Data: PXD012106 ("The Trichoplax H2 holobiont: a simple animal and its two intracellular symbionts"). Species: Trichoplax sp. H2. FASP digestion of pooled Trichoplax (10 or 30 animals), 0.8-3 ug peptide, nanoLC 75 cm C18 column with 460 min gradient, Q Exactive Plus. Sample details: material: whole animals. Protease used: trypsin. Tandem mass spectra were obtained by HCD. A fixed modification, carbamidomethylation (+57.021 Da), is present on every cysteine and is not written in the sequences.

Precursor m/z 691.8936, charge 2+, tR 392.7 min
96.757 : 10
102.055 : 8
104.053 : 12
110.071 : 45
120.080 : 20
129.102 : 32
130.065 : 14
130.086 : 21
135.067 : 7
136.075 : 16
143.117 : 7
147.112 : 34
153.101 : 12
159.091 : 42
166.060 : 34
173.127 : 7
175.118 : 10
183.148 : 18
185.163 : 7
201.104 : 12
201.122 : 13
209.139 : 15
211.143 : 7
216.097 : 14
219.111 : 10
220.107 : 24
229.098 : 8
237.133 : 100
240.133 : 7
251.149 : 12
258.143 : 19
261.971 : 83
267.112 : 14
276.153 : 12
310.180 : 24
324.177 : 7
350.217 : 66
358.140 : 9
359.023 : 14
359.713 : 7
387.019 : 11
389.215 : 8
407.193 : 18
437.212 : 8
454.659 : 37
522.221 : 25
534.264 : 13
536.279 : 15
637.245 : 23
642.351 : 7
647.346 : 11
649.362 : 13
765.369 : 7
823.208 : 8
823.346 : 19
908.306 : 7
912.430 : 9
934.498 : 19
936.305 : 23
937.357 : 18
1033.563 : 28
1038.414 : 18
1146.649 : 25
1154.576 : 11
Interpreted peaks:
immonium H	110.071
immonium F	120.080
y1-H2O	129.102
y1-NH3	130.086
y1	147.112
a2	209.139
b2	237.133
y2-NH3	258.143
b3	350.217
y3	389.215
y4	536.279
y11²⁺	642.351
y5	649.362
y8	934.498
y9	1033.563
y10	1146.649
Proposed peptides:
1) VHLVGIDIFNQK 99%
Modifications: none
Calculated mass: 1381.7718 Da
Precursor error: +0.6 ppm
Backbone bonds with an ion: 8 of 11
Observed mass: 1381.773 Da
Residues whose order the peaks leave open: G5-D7, N10-Q11